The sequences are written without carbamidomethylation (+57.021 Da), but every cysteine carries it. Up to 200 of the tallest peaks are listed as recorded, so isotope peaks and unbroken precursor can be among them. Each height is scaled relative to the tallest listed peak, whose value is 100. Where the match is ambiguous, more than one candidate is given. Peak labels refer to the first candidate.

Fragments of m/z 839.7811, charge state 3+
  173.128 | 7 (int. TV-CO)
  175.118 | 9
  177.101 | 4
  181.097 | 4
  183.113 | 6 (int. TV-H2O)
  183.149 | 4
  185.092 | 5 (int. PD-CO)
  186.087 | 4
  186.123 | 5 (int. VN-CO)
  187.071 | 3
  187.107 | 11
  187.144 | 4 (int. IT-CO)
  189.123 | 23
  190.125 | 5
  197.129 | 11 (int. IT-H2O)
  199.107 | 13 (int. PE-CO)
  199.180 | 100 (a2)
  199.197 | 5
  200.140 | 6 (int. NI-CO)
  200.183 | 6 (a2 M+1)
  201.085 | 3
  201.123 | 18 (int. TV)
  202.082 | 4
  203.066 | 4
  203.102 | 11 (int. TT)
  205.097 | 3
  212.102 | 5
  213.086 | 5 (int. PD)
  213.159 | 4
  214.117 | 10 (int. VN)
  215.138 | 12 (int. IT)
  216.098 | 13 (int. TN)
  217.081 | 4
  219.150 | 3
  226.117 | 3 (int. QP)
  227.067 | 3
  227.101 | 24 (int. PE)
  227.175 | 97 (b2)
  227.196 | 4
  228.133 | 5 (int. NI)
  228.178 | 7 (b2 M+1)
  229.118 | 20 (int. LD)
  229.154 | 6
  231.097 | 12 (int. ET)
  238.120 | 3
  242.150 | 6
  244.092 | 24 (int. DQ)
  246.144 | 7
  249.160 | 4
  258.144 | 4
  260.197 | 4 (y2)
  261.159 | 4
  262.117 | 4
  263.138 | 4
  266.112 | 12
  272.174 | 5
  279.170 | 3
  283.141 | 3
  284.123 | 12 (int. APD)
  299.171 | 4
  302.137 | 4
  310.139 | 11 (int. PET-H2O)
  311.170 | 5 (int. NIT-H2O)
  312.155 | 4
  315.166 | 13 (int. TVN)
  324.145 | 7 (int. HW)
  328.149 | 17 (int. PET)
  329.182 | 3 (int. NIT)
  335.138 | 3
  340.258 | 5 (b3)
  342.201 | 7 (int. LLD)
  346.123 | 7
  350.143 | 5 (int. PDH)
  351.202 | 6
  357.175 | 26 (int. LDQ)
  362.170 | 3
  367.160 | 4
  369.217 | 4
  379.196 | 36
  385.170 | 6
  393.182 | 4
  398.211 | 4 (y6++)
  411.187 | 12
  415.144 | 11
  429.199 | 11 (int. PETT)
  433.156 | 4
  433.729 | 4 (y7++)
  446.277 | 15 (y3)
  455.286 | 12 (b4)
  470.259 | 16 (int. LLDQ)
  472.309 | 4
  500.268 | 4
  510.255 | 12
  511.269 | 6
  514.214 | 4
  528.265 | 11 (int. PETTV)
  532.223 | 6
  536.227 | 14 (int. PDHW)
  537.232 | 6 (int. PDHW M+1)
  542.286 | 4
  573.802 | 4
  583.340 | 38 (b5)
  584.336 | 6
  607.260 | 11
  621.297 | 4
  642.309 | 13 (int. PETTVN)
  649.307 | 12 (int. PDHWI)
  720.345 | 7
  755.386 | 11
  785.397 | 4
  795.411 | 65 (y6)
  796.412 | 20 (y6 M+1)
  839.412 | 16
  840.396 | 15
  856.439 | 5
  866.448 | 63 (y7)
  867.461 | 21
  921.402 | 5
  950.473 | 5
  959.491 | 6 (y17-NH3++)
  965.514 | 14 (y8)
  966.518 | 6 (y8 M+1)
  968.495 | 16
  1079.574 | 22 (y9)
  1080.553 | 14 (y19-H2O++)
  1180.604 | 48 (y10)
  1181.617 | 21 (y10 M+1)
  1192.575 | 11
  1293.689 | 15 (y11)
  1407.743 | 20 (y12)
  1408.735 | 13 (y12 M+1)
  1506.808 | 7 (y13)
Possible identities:
1) ILLDQPETTVNITNVAPDHWIK [high, 99%]
Calculated monoisotopic mass: 2516.3275 Da
Intensity explained: 69%
Bond coverage: 14 of 21
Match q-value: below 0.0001
Species: Danio rerio
Stretches of unproven order: P6-T9, P17-H19, I21-K22

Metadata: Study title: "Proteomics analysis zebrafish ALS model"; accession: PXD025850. Sample species: Danio rerio. Experimental condition: material: whole larvae; time: 6 days post fertilization. Protein cleavage by trypsin. Instrument = Q Exactive.